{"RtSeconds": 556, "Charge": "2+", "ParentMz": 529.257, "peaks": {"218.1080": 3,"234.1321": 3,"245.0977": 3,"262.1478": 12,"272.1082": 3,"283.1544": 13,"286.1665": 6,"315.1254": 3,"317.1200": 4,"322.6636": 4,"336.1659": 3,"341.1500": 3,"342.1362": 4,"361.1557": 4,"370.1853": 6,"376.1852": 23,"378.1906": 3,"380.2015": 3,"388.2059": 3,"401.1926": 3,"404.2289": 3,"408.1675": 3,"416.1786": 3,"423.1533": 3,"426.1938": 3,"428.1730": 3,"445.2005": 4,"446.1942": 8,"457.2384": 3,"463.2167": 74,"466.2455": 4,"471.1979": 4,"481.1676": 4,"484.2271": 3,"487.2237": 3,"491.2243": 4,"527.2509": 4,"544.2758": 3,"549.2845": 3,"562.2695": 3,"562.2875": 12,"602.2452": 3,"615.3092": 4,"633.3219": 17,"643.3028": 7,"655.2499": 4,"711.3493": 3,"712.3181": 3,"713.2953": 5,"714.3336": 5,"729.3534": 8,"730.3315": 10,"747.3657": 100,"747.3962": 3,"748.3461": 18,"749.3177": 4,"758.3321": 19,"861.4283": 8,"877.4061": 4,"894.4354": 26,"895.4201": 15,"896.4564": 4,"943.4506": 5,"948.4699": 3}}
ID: YFNAVSNDK
Confidence: confident, 99%
Molecular formula: C47H68N12O16 | Bonds covered: 6 of 8 | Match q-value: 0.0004 | Measured neutral mass: 1056.499 Da
Peaks accounted for:
- y3 +NDK, 376.1852
- y4 +S, 463.2167
- y5 +V, 562.2875
- y6 +A, 633.3219
- y7 +N, 747.3657
- y8 +F, 894.4354
- y4-NH3, 446.1942
- y5-H2O, 544.2758
- y6-H2O, 615.3092
- y7-H2O, 729.3534
- y8-NH3, 877.4061
- VSND internal, 416.1786

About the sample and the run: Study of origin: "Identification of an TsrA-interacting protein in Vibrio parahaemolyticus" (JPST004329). The sample: organism: Vibrio parahaemolyticus; strain: RIMD2210633. The digesting enzyme was trypsin.